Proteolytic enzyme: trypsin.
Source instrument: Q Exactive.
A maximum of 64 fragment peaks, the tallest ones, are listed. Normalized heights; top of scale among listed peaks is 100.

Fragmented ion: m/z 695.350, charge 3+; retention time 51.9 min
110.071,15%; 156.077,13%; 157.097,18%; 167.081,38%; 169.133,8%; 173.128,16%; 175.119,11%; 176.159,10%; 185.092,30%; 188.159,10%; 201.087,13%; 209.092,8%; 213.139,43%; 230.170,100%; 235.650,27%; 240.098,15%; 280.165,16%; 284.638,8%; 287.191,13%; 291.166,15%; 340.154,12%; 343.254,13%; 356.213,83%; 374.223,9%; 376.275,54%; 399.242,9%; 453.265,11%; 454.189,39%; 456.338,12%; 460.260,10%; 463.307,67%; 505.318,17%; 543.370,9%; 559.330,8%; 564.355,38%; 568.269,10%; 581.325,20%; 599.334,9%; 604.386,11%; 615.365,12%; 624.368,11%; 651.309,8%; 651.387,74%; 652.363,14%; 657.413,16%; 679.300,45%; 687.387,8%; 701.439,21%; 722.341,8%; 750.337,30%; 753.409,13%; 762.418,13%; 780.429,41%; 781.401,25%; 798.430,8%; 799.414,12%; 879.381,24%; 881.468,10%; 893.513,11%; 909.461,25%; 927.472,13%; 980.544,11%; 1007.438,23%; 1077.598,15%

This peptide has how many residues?
Number of residues: 15.

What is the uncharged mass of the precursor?
By the relation M = (m/z − 1.00728) × 3, M is 2083.028 Da.

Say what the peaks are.
376.28 y1 | 463.31 y2 | 564.36 y3 | 651.39 y4 | 780.43 y5 | 893.51 y6 | 980.54 y7 | 1077.60 y8 | 287.19 b1 | 454.19 b2 | 679.30 b4 | 750.34 b5 | 879.38 b6 | 1007.44 b7 | 762.42 y5-18 | 356.21 b2-98 | 453.27 b3-98 | 581.33 b4-98 | 652.36 b5-98 | 781.40 b6-98 | 909.46 b7-98 | 651.31 a4 | 722.34 a5 | 157.10 PS-28 internal | 167.08 PS-18 internal | 185.09 PS internal | 201.09 AE internal | 230.17 cleaved tag

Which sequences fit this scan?
[TMT6plex]-GS[Phospho]PQAEQPSLESTSK[TMT6plex]
Reliability: 0.99

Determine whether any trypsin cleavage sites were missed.
Missed cleavages: none.

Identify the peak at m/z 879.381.
The signal at m/z 879.381 is annotated b6: the first 6 residues (GSPQAE), charge 1+.

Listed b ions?
b1, b2, b4, b5, b6 and b7.

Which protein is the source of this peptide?
Zinc finger C3HC-type protein 1 (ZC3HC1, Q86WB0), residues 61 to 75.